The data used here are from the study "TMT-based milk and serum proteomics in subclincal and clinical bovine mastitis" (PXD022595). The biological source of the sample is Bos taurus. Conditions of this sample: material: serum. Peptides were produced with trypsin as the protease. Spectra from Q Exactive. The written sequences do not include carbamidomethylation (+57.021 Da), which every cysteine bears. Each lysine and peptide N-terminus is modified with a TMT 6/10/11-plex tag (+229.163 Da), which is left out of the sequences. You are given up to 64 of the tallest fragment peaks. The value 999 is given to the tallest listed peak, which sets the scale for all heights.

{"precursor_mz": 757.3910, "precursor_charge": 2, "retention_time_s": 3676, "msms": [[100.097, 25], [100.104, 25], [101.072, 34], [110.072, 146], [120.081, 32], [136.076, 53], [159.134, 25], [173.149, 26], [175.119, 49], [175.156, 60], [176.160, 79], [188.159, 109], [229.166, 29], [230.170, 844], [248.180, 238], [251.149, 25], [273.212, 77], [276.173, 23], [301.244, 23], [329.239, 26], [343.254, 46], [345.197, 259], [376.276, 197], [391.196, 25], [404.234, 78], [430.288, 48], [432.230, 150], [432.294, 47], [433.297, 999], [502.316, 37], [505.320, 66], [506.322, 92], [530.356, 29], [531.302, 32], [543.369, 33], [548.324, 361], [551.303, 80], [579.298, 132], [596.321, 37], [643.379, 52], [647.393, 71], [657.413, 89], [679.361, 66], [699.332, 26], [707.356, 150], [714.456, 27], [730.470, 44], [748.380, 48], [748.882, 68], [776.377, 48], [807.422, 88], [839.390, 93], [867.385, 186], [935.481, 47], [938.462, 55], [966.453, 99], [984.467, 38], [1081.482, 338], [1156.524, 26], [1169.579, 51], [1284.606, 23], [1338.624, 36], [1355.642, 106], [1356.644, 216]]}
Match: DSFQCVN[Deamidated]GK (99%)
PTMs: deamidation on N7
Monoisotopic mass: 1512.7648 Da
Precursor error: +1.7 ppm
Share of listed intensity explained: 67%
Protein: Complement factor I (CFI, A0A3Q1MIF4)
Position in protein: 260-268
Taxon: Bos taurus
Precursor neutral mass: 1512.767 Da
Annotation:
- y(1), 376.28
- y(2), 433.30
- y(3), 548.32
- y(4), 647.39
- y(5), 807.42
- y(6), 935.48
- y(8), 1169.58
- b(1), 345.20
- b(2), 432.23
- b(3), 579.30
- b(4), 707.36
- b(5), 867.39
- b(6), 966.45
- b(7), 1081.48
- y(3)-NH3, 531.30
- a(2), 404.23
- a(3), 551.30
- a(4), 679.36
- a(5), 839.39
- a(6), 938.46
- precursor-H2O^2+, 748.38
- precursor-NH3^2+, 748.88
- imm Q, 101.07
- imm F, 120.08
- whole tag, 230.17